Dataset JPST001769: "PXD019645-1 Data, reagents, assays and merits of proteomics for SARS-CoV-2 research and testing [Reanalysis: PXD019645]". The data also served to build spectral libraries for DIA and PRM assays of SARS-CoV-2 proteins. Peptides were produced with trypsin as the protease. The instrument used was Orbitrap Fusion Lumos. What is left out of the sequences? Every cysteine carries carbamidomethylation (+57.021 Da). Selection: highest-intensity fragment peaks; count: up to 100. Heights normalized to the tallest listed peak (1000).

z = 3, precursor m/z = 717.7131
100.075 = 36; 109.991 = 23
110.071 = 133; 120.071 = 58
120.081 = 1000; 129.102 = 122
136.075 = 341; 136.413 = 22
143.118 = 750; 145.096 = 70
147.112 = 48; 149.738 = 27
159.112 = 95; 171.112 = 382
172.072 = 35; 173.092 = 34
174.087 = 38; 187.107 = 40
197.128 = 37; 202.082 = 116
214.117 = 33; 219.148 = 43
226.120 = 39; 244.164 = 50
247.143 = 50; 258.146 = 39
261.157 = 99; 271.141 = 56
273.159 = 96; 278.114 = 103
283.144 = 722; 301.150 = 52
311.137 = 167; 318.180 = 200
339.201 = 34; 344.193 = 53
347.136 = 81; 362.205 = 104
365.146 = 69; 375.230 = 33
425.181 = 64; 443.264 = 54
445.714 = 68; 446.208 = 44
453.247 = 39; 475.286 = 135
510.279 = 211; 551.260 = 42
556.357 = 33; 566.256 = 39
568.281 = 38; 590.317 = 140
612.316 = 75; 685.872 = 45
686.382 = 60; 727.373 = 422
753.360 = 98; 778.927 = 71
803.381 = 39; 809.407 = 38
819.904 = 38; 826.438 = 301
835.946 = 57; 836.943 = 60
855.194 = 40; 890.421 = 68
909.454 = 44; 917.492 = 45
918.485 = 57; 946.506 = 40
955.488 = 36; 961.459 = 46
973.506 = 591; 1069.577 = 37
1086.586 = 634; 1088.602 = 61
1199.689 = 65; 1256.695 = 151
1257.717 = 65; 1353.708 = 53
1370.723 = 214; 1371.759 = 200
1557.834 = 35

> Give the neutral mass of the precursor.
Mass (neutral) 2150.117 Da, computed as (m/z − 1.00728) × 3.

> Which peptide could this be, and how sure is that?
{"AVFYNSVNGIIFVHDLTNK": "almost certain"}

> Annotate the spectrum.
147.11 (y(1)) | 261.16 (y(2)) | 362.21 (y(3)) | 475.29 (y(4)) | 590.32 (y(5)) | 727.37 (y(6)) | 826.44 (y(7)) | 973.51 (y(8)) | 1086.59 (y(9)) | 1199.69 (y(10)) | 1256.70 (y(11)) | 1370.72 (y(12)) | 685.87 (y(12)^2+) | 778.93 (y(14)^2+) | 835.95 (y(15)^2+) | 171.11 (b(2)) | 318.18 (b(3)) | 129.10 (y(1)-H2O) | 344.19 (y(3)-H2O) | 173.09 (y(3)-NH3^2+) | 809.41 (y(7)-NH3) | 955.49 (y(8)-H2O) | 1069.58 (y(9)-NH3) | 1353.71 (y(12)-NH3) | 143.12 (a(2)) | 159.11 (SV-CO internal) | 172.07 (NG internal) | 174.09 (NS-CO internal) | 187.11 (SV internal) | 202.08 (NS internal) | 214.12 (VN internal) | 219.15 (VF-CO internal) | 247.14 (VF internal) | 271.14 (VNG internal) | 278.11 (YN internal) | 283.14 (FY-CO internal) | 301.15 (NSV internal) | 311.14 (FY internal) | 347.14 (YNS-H2O internal) | 365.15 (YNS internal) | 425.18 (FYN internal) | 110.07 (Imm-H) | 120.08 (Imm-F) | 136.08 (Imm-Y)

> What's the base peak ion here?
Identity of m/z 120.081: Imm-F - the immonium ion of phenylalanine.